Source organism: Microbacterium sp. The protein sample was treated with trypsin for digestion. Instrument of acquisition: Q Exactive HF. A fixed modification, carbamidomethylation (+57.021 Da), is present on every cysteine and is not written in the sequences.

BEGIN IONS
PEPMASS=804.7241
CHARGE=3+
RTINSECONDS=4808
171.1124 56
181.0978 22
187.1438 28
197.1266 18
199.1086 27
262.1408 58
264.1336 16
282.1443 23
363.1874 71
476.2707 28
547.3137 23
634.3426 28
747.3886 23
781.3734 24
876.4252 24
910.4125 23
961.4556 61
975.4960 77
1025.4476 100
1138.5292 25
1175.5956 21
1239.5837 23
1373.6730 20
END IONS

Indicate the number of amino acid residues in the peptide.
Peptide length = 21 residues.

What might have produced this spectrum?
FKEWGVEVPTTLDEM[+15.9949]SALTDK
Match confidence: 0.99

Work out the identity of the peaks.
262.1408 -> y2+; 363.1874 -> y3+; 476.2707 -> y4+; 547.3137 -> y5+; 634.3426 -> y6+; 781.3734 -> y7+; 910.4125 -> y8+; 1025.4476 -> y9+; 1138.5292 -> y10+; 1239.5837 -> y11+; 747.3886 -> b6+; 876.4252 -> b7+; 975.4960 -> b8+; 961.4556 -> y9-CH4SO+; 171.1124 -> int PT-CO; 181.0978 -> int PT-H2O; 199.1086 -> int PT